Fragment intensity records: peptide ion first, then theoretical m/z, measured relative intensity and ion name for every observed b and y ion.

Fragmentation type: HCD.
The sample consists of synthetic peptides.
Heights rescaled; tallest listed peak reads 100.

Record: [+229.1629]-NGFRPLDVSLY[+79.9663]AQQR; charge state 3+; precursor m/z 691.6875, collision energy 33
175.119, 27.0% "y1"
303.178, 10.0% "y2"
344.213, 3.0% "b1"
352.706, 20.0% "b4++"
401.235, 2.0% "b2"
457.774, 3.0% "b6++"
473.213, 4.0% "y7++"
502.273, 5.0% "y4"
515.288, 100.0% "b7++"
548.303, 3.0% "b3"
564.822, 24.0% "b8++"
608.338, 12.0% "b9++"
664.880, 19.0% "b10++"
704.404, 3.0% "b4"
745.303, 8.0% "y5"
786.395, 14.0% "b11++"
821.913, 11.0% "b12++"
858.387, 7.0% "y6"
865.425, 6.0% "y14++"
885.943, 8.0% "b13++"
945.419, 20.0% "y7"
949.972, 8.0% "b14++"
1044.487, 27.0% "y8"
1159.514, 3.0% "y9"
1369.651, 4.0% "y11"

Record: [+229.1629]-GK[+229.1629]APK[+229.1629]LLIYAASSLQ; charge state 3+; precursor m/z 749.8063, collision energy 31
147.076, 100.0% "y1"
260.160, 43.4% "y2"
347.193, 5.7% "y3"
434.225, 5.7% "y4"
505.262, 1.9% "y5"
585.402, 5.7% "b5++"
641.944, 9.4% "b6++"
698.486, 26.4% "b7++"
715.487, 1.9% "b3"
755.028, 41.5% "b8++"
836.560, 30.2% "b9++"
872.079, 43.4% "b10++"
907.597, 47.2% "b11++"
951.113, 39.6% "b12++"
981.114, 7.6% "y14++"
994.629, 39.6% "b13++"
1051.171, 9.4% "b14++"

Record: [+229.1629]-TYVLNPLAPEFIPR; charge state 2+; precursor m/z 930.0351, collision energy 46
175.119, 28.0% "y1"
272.172, 44.0% "y2"
331.218, 96.0% "b1"
385.256, 6.0% "y3"
494.281, 100.0% "b2"
532.324, 22.0% "y4"
593.350, 74.0% "b3"
661.367, 2.0% "y5"
706.434, 37.0% "b4"
758.420, 14.0% "y6"
820.477, 53.0% "b5"
829.457, 7.0% "y7"
917.529, 4.0% "b6"
942.541, 2.0% "y8"
1030.613, 3.0% "b7"
1039.594, 13.0% "y9"
1153.636, 5.0% "y10"
1266.720, 3.0% "y11"
1365.789, 1.0% "y12"
1528.852, 1.0% "y13"

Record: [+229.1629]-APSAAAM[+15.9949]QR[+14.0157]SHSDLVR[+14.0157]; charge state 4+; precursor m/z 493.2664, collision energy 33
189.135, 12.0% "y1"
288.203, 5.0% "y2"
301.207, 31.0% "b1"
302.177, 1.0% "y5++"
370.706, 3.0% "y6++"
375.876, 1.0% "y9+++"
398.260, 1.0% "b2"
401.287, 21.0% "y3"
424.887, 3.0% "y10+++"
448.566, 15.0% "y11+++"
456.573, 6.0% "b11+++"
472.246, 18.0% "y12+++"
485.292, 48.0% "b3"
485.584, 3.0% "b12+++"
495.925, 4.0% "y13+++"
499.281, 8.0% "y8++"
516.314, 15.0% "y4"
523.926, 7.0% "b13+++"
556.329, 100.0% "b4"
561.621, 2.0% "b14+++"
563.310, 27.0% "y9++"
572.311, 3.0% "b9++"
603.346, 33.0% "y5"
615.827, 8.0% "b10++"
627.366, 42.0% "b5"
636.828, 32.0% "y10++"
672.346, 46.0% "y11++"
684.356, 6.0% "b11++"
698.403, 10.0% "b6"
707.865, 27.0% "y12++"
740.405, 2.0% "y6"
743.383, 7.0% "y13++"
786.899, 4.0% "y14++"
827.437, 2.0% "y7"

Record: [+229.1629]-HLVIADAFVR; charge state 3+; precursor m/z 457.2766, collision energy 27
175.119, 8.0% "y1"
184.118, 2.0% "b1++"
240.660, 25.0% "b2++"
274.187, 5.0% "y2"
290.194, 51.0% "b3++"
346.736, 22.0% "b4++"
367.229, 57.0% "b1"
382.255, 5.0% "b5++"
396.224, 5.0% "y7++"
421.256, 17.0% "y3"
439.768, 12.0% "b6++"
475.287, 2.0% "b7++"
480.313, 94.0% "b2"
492.293, 45.0% "y4"
579.382, 100.0% "b3"
607.320, 65.0% "y5"
678.357, 98.0% "y6"
692.466, 9.0% "b4"
763.503, 1.0% "b5"
791.441, 62.0% "y7"
890.509, 3.0% "y8"

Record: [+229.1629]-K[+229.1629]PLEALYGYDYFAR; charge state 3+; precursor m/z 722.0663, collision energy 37
175.119, 35.0% "y1"
246.156, 5.0% "y2"
294.218, 30.0% "b1++"
342.744, 4.0% "b2++"
393.224, 6.0% "y3"
399.286, 18.0% "b3++"
463.807, 98.0% "b4++"
499.326, 100.0% "b5++"
555.868, 66.0% "b6++"
556.288, 75.0% "y4"
587.428, 34.0% "b1"
637.400, 24.0% "b7++"
665.910, 27.0% "b8++"
671.315, 11.0% "y5"
747.442, 6.0% "b9++"
804.956, 57.0% "b10++"
834.378, 10.0% "y6"
886.487, 6.0% "b11++"
891.400, 43.0% "y7"
926.608, 10.0% "b4"
960.021, 2.0% "b12++"
995.540, 3.0% "b13++"
997.645, 11.0% "b5"
1054.463, 40.0% "y8"
1110.729, 7.0% "b6"
1167.547, 12.0% "y9"
1238.584, 14.0% "y10"
1273.792, 1.0% "b7"
1330.813, 1.0% "b8"
1367.627, 7.0% "y11"
1480.711, 3.0% "y12"
1577.763, 23.0% "y13"

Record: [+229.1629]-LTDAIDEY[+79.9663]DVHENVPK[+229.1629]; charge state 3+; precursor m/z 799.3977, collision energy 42
343.254, 17.0% "b1"
376.276, 35.0% "y1"
444.302, 6.0% "b2"
473.328, 100.0% "y2"
476.774, 5.0% "y6++"
559.329, 40.0% "b3"
572.397, 7.0% "y3"
630.366, 28.0% "b4"
686.440, 6.0% "y4"
743.450, 15.0% "b5"
791.355, 2.0% "b11++"
815.482, 12.0% "y5"
855.877, 2.0% "b12++"
858.477, 21.0% "b6"
912.898, 2.0% "b13++"
952.541, 3.0% "y6"
987.520, 9.0% "b7"
1345.576, 11.0% "b9"
1444.645, 3.0% "b10"

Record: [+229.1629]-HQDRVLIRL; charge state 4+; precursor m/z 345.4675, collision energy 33
132.102, 9.4% "y1"
184.118, 82.4% "b1++"
248.147, 8.2% "b2++"
256.143, 28.2% "b4+++"
288.203, 78.8% "y2"
305.661, 15.3% "b3++"
326.861, 3.5% "b6+++"
367.229, 65.9% "b1"
383.712, 40.0% "b4++"
385.274, 40.0% "y6++"
401.287, 100.0% "y3"
433.246, 18.8% "b5++"
442.787, 47.1% "y7++"
489.788, 18.8% "b6++"
495.288, 7.1% "b2"
506.817, 65.9% "y8++"
514.371, 52.9% "y4"
546.330, 5.9% "b7++"
610.315, 8.2% "b3"
613.440, 20.0% "y5"

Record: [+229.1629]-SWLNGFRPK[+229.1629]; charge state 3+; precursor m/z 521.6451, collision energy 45
237.168, 7.0% "y2++"
317.202, 49.0% "b1"
376.276, 60.0% "y1"
388.753, 2.0% "y4++"
417.263, 4.0% "y5++"
473.328, 100.0% "y2"
503.282, 52.0% "b2"
530.827, 4.0% "y7++"
545.803, 3.0% "b7++"
616.366, 25.0% "b3"
623.867, 7.0% "y8++"
629.430, 1.0% "y3"
730.409, 21.0% "b4"
787.430, 19.0% "b5"
833.519, 5.0% "y5"
934.498, 10.0% "b6"
947.562, 9.0% "y6"
1060.646, 5.0% "y7"
1090.599, 4.0% "b7"

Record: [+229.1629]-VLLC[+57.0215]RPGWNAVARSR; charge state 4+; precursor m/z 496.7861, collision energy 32
175.119, 13.0% "y1"
245.148, 1.0% "y4++"
262.151, 3.0% "y2"
294.682, 4.0% "y5++"
329.239, 7.0% "b1"
330.201, 2.0% "y6++"
371.869, 15.0% "y10+++"
387.222, 4.0% "y7++"
423.902, 4.0% "y11+++"
436.273, 36.0% "b5++"
442.323, 24.0% "b2"
480.262, 5.0% "y8++"
489.289, 11.0% "y4"
508.773, 12.0% "y9++"
513.310, 7.0% "b7++"
514.941, 2.0% "y13+++"
552.635, 12.0% "y14+++"
555.407, 23.0% "b3"
557.299, 100.0% "y10++"
574.998, 7.0% "b13+++"
588.358, 5.0% "y5"
604.008, 6.0% "b14+++"
606.350, 14.0% "b8++"
635.350, 3.0% "y11++"
663.371, 43.0% "b9++"
698.890, 34.0% "b10++"
715.437, 5.0% "b4"
748.424, 3.0% "b11++"
771.907, 4.0% "y13++"
828.449, 11.0% "y14++"

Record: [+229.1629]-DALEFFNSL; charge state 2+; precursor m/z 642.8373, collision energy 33
132.102, 7.0% "y1"
219.134, 28.0% "y2"
333.177, 3.0% "y3"
345.197, 4.0% "b1"
416.234, 8.0% "b2"
529.318, 23.0% "b3"
658.361, 100.0% "b4"
805.429, 100.0% "b5"
952.498, 44.0% "b6"
1066.541, 18.0% "b7"